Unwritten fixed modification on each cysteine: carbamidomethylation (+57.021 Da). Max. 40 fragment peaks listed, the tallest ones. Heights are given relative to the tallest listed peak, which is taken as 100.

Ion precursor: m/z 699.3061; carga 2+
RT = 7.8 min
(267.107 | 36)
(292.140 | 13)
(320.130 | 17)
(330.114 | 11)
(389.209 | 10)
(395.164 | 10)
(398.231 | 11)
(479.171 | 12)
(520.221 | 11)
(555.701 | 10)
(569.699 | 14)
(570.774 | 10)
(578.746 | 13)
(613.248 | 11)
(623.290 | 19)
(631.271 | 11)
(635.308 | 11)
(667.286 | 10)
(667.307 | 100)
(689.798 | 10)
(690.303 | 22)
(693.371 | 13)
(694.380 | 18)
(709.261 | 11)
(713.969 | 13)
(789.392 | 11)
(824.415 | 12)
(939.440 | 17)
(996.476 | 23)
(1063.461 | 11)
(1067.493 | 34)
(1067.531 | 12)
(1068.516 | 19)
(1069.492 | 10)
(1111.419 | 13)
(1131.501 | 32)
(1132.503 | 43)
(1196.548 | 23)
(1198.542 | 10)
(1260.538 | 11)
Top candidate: HEAGDM[Oxidation]MGGHAIR
Confidence: 55%
Competing matches: HEAGDMM[Oxidation]GGHAIR (confidence 30%)
Measured neutral mass: 1396.598 Da
Peaks accounted for for the leading candidate:
m/z 267.107: b2
m/z 320.130: b3-H2O
m/z 395.164: b4
m/z 555.701: b11^2
m/z 667.307: prec-CH4SO^2
m/z 690.303: prec-H2O^2
m/z 824.415: y8-CH4SO
m/z 939.440: y9-CH4SO
m/z 1067.493: y11-CH4SO
m/z 1131.501: y11
m/z 1132.503: y11+i
m/z 1260.538: y12

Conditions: Sample source (organism): Mus musculus. Conditions of this sample: material: spleen macrophages; health: beta-thalassemia; genotype: Hbbth3/+ (heterozygous beta1/beta2 globin deletion). The protease here was trypsin. For these measurements the instrument was timsTOF Pro 2.